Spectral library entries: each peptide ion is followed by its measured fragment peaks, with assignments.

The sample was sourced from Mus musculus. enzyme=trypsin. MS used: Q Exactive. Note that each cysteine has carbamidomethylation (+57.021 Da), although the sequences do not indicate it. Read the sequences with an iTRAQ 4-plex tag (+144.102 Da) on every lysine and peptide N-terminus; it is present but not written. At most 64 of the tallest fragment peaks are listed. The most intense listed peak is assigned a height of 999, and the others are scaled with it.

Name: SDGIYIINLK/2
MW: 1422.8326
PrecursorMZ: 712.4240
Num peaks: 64
110.071 460
120.081 259
136.076 549 imm Y
145.109 450 intact tag
158.092 87
159.091 145
163.119 117
175.119 321
181.097 65
204.145 66 a(1)+
213.087 81
228.182 122
232.141 147 b(1)+
246.156 113
249.159 101 internal IY-CO
253.092 65
257.140 89
258.193 114
274.152 88
277.155 115 internal IY
285.134 67
286.140 88 internal DGI
288.202 170
291.214 999 y(1)+
301.198 75
320.160 82
334.176 152 internal GIY
341.218 85 internal IIN
347.167 326 b(2)+
362.252 67
373.219 66
386.253 77
404.189 626 b(3)+
404.299 580 y(2)+
414.283 73
428.299 106
429.170 73
430.241 95
475.264 68
485.321 104
489.279 469 a(4)+
501.316 110 y(3)-NH3+
506.239 73
517.273 975 b(4)+
518.342 681 y(3)+
533.322 81
536.235 77
596.276 84
599.319 126
629.761 70
631.426 593 y(4)+
652.343 114 a(5)+
680.337 777 b(5)+
707.367 245
744.512 245 y(5)+
793.424 301 b(6)+
820.452 101
828.457 202
906.507 102 b(7)+
907.575 362 y(6)+
1020.546 93 b(8)+
1077.680 125 y(8)+
1262.711 96
1279.741 199
ID confidence: very high

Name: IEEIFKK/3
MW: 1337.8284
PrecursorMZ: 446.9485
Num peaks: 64
102.055 34 imm E
110.071 87
120.081 188 imm F
133.043 45
136.076 89
145.108 493 intact tag
159.092 59
163.118 30
169.134 39
175.119 99
215.139 107
228.182 72
230.198 55 a(1)+
231.098 31
243.134 116
246.157 33
246.193 40
258.193 69 b(1)+
259.092 72
264.182 66
272.172 62
274.152 59
291.215 999 y(1)+
292.178 188
301.199 67
343.015 56
355.744 107 y(3)++
361.026 52
372.176 93 internal EEI
387.236 112 b(2)+
390.283 215
400.269 40
402.247 87
405.263 49
412.286 143 y(4)++
419.310 108
438.283 50
461.321 54
467.802 61 y(5)-H2O++
476.807 102 y(5)++
486.304 65
487.336 733
516.279 146 b(3)+
532.324 98 y(6)-H2O++
541.329 184 y(6)++
561.301 60
562.304 69
563.412 115 y(2)+
566.380 116
597.871 263
600.422 133
615.348 44
629.364 50 b(4)+
679.464 65
710.481 144 y(3)+
747.500 78
748.489 37
791.439 34
808.506 48
823.564 56 y(4)+
919.537 44
937.548 92
952.608 41 y(5)+
1050.633 102
ID confidence: very high

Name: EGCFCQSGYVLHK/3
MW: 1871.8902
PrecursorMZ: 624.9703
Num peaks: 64
101.071 53 imm Q
110.071 222 imm H
120.081 209 imm F
133.043 166 imm C(cam)
136.076 490 imm Y
145.109 210 intact tag
156.077 51
171.149 78
175.119 118
193.097 52
198.087 40
199.144 47
214.641 295 y(2)++
228.182 75
246.157 52 a(1)+
246.193 43
251.150 50 internal LH
271.183 88 y(3)++
274.152 69 b(1)+
289.097 46 internal CQ
290.146 201
291.215 999 y(1)+
301.199 57
305.642 43
308.124 48 internal SGY
327.203 43
328.153 49
354.151 57
400.195 146
402.247 81 y(5)++
410.263 86 y(2)-H2O+
419.274 77
428.274 850 y(2)+
463.210 121 a(3)+
491.204 435 b(3)+
498.195 44
499.311 51
534.301 47
541.358 321 y(3)+
547.264 126
610.278 192 a(4)+
638.273 366 b(4)+
640.427 118 y(4)+
655.300 61
683.433 41
707.295 151
754.471 48
770.309 116 a(5)+
798.304 164 b(5)+
815.330 53
825.507 82
860.512 62 y(6)+
881.489 44
926.363 124 b(6)+
947.544 63 y(7)+
992.471 75
995.385 40 b(7)-H2O+
1013.394 56 b(7)+
1052.406 72 b(8)-H2O+
1052.632 47
1070.416 154 b(8)+
1105.556 87
1205.484 60 a(9)+
1233.483 49 b(9)+
ID confidence: very high

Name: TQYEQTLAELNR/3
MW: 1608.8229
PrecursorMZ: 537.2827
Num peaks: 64
102.055 139 imm E
110.071 168
120.081 280
130.050 62
136.076 276 imm Y
145.109 174 intact tag
159.113 93
167.093 55
170.045 101
175.119 174 y(1)+
183.113 110
199.108 58
201.124 90
213.087 92
227.103 58
231.098 190
243.109 64
244.177 73
270.145 90
272.135 77 y(2)-NH3+
277.675 70
281.051 84
286.188 85
291.215 351
300.062 60
328.696 58
358.221 109
374.216 147 b(2)+
375.247 111
390.210 68
397.717 55
398.744 56
402.246 129 y(3)+
416.037 70
458.285 170
486.280 999
509.285 87 a(3)+
531.289 147 y(4)+
540.327 89
553.274 104
558.338 114
571.370 102
576.328 70
588.313 64
599.364 412
602.327 510 y(5)+
634.264 192
656.386 371
657.332 65
665.347 69
666.323 210 b(4)+
675.344 57
700.342 118
705.300 102
715.414 195 y(6)+
725.408 440
743.419 270
776.338 103
794.368 91
816.459 85 y(7)+
824.477 56
873.482 83
877.419 104 b(6)-H2O+
925.525 83
ID confidence: very high